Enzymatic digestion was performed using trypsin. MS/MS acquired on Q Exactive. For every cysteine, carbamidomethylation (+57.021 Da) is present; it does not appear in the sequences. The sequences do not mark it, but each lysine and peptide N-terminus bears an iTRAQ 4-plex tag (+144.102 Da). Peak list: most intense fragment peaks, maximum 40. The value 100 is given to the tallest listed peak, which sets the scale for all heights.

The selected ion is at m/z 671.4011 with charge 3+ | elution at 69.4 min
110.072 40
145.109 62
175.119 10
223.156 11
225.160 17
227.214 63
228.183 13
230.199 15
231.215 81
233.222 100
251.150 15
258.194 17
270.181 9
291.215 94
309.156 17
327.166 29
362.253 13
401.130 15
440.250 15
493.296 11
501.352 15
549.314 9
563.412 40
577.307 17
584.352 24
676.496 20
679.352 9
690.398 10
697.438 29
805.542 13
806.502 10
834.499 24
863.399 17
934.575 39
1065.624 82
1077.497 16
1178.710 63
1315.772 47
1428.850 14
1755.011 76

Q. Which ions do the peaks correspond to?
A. y1+ = 291.215; y2+ = 563.412; y3+ = 676.496; y4+ = 805.542; y5+ = 934.575; y6+ = 1065.624; y7+ = 1178.710; y8+ = 1315.772; y9+ = 1428.850; y12+ = 1755.011; b1+ = 258.194; b4+ = 584.352; b5+ = 697.438; b6+ = 834.499; a1+ = 230.199; a6+ = 806.502; int LH-CO = 223.156; int LH = 251.150; int PTQ-H2O = 309.156; int PTQ = 327.166; int PTQL = 440.250; int PTQLH = 577.307; int PTQLHL = 690.398; Imm-H = 110.072; whole tag = 145.109

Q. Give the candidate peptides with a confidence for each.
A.
* LPTQLHLMEEIKK: 0.99

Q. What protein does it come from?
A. Signal recognition particle receptor FtsY (ftsY, P14929), residues 309 to 321 (not unique: other genes encoding it, 1).

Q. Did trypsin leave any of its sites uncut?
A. 1 in total, after K12.

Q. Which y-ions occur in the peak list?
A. y1, y2, y3, y4, y5, y6, y7, y8, y9 and y12.